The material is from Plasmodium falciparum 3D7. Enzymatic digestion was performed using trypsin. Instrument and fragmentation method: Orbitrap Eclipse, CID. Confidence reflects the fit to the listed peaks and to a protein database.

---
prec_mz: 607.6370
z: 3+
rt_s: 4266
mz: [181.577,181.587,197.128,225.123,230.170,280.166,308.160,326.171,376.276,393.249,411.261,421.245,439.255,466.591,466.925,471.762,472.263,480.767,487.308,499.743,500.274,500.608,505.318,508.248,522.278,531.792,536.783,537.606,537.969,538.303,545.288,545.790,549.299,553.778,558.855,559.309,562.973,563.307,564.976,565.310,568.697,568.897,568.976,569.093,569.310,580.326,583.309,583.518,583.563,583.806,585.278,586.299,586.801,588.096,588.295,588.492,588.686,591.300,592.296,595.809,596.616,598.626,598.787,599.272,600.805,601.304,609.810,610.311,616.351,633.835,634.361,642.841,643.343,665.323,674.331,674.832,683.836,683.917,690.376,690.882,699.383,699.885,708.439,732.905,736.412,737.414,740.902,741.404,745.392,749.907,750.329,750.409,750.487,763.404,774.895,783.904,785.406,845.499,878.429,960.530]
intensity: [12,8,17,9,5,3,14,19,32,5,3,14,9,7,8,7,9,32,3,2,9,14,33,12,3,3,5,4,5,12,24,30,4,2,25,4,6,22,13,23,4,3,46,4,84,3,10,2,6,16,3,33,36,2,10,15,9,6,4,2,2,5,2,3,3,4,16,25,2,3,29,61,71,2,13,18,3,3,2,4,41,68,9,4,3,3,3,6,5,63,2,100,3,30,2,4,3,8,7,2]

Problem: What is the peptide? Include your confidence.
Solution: {"[Acetyl]-S[Phospho]LTLIRHDEEEK[TMT6plex]": "95%"}

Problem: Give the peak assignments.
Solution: 750.409 [y10^2+i] | 643.343 [y8^2+i] | 699.885 [y9^2+i] | 749.907 [y10^2] | 642.841 [y8^2] | 699.383 [y9^2] | 586.801 [y7^2+i] | 505.318 [y2] | 586.299 [y7^2] | 480.767 [b8-H3PO4^2] | 376.276 [y1] | 545.790 [b9-H3PO4^2+i] | 763.404 [y4] | 634.361 [y3] | 545.288 [b9-H3PO4^2] | 326.171 [b3-H3PO4] | 674.832 [b11-H3PO4^2+i] | 609.810 [b10-H3PO4^2] | 500.608 [y10^3+i] | 674.331 [b11-H3PO4^2] | 508.248 [y6^2] | 500.274 [y10^3] | 225.123 [b2-H3PO4] | 439.255 [b4-H3PO4] | 708.439 [b6-H3PO4] | 466.925 [y9^3+i] | 845.499 [b7-H3PO4] | 878.429 [y5] | 466.591 [y9^3] | 741.404 [y10-H2O^2+i] | 230.170 [tag ion] | 745.392 [y4-H2O] | 537.969 [y11^3] | 740.902 [y10-H2O^2] | 633.835 [y8-H2O^2] | 522.278 [internal IRHD] | 487.308 [y2-H2O] | 616.351 [y3-H2O] | 690.376 [y9-H2O^2] | 960.530 [b8-H3PO4]